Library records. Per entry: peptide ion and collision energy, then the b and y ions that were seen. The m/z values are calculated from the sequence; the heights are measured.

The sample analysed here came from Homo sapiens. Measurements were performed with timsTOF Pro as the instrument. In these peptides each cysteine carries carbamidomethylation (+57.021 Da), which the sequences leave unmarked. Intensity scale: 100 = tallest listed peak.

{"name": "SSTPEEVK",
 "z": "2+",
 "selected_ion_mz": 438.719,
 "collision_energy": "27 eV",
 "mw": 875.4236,
 "mz": [246.181,375.224,504.266,601.319,702.367,789.399],
 "h": [18,27,37,100,27,62],
 "label": ["y2","y3","y4","y5","y6","y7"]}

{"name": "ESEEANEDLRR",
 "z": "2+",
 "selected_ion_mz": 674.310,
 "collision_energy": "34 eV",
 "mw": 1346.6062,
 "mz": [444.304,559.331,688.374,789.290,802.417,873.454],
 "h": [75,100,76,66,21,62],
 "label": ["y3","y4","y5","b7","y6","y7"]}

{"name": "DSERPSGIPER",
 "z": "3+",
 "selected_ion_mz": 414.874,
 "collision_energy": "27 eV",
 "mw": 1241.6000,
 "mz": [304.162,401.214,456.257,488.210,564.294,571.320,585.263,658.352,729.316,755.405,842.400],
 "h": [70,73,93,41,50,80,36,100,74,59,8],
 "label": ["y2","y3","y8²⁺","b4","y10²⁺","y5","b5","y6","b7","y7","b8"]}

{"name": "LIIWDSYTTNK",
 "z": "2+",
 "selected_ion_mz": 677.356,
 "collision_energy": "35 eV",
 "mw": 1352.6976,
 "mz": [227.175,261.156,340.259,362.203,463.251,526.339,626.314,641.366,713.346,728.398,828.373,1014.453,1127.537,1240.621],
 "h": [15,10,7,17,14,10,9,4,39,8,35,100,30,13],
 "label": ["b2","y2","b3","y3","y4","b4","y5","b5","y6","b6","y7","y8","y9","y10"]}

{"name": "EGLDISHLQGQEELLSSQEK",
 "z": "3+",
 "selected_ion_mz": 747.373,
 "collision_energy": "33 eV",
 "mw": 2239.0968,
 "mz": [415.182,467.248,578.278,589.794,688.339,691.362,804.446,831.920,913.468,933.489,993.500,1027.524,1047.503,1062.531,1178.580,1247.611,1436.665],
 "h": [57,8,100,80,60,43,63,56,51,38,29,7,62,41,54,48,43],
 "label": ["b4","y8²⁺","y5","b11²⁺","y12²⁺","y6","y7","b15²⁺","y16²⁺","y8","b9","y18²⁺","b19²⁺","y9","b11","y11","b13"]}

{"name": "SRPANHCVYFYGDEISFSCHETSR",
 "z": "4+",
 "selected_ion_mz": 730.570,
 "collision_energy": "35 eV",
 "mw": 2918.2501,
 "mz": [244.140,262.151,315.154,332.170,363.199,395.169,412.185,412.230,461.719,492.241,526.273,543.251,555.735,612.277,616.785,629.300,663.332,676.799,698.317,726.828,762.823,784.341,789.331,823.363,844.354,848.862,876.363,917.889,922.431,948.920,999.420,1022.455,1023.431,1048.955,1085.495,1110.463,1128.970,1223.547,1232.563,1524.638,1687.702],
 "h": [42,34,37,38,36,36,40,35,33,17,57,9,40,43,56,23,35,35,81,36,30,38,27,9,27,100,48,82,22,60,37,36,27,49,28,33,17,17,32,17,16],
 "label": ["b2","y2","y5²⁺","b6²⁺","y3","y6²⁺","b7²⁺","b4","b8²⁺","y4","b5","b9²⁺","y9²⁺","y10²⁺","b10²⁺","y5","b6","y11²⁺","b11²⁺","b12²⁺","y13²⁺","b13²⁺","y6","b7","y14²⁺","b14²⁺","y7","y15²⁺","b8","b16²⁺","y16²⁺","b17²⁺","y8","y17²⁺","b9","y9","y18²⁺","y10","b10","y13","y14"]}

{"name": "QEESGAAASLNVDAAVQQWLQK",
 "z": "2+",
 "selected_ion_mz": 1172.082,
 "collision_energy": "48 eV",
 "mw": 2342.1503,
 "mz": [830.452,831.348,929.520,944.432,1000.557],
 "h": [81,87,83,31,100],
 "label": ["y6","b9","y7","b10","y8"]}

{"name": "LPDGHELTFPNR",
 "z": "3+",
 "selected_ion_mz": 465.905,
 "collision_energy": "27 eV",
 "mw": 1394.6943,
 "mz": [386.215,520.251,533.283,535.773,634.331,747.415,876.457],
 "h": [57,39,100,29,75,41,41],
 "label": ["y3","b5","y4","y9²⁺","y5","y6","y7"]}

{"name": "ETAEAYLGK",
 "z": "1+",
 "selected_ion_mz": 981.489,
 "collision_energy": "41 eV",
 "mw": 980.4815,
 "mz": [302.135,317.218,431.177,480.282,502.214,551.319,665.278,751.398,778.362,835.383],
 "h": [100,47,32,53,62,32,59,39,53,79],
 "label": ["b3","y3","b4","y4","b5","y5","b6","y7","b7","b8"]}

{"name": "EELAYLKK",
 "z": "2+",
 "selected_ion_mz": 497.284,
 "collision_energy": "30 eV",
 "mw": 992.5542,
 "mz": [372.177,388.292,551.355,622.392,735.476,864.519],
 "h": [66,7,100,49,60,26],
 "label": ["b3","y3","y4","y5","y6","y7"]}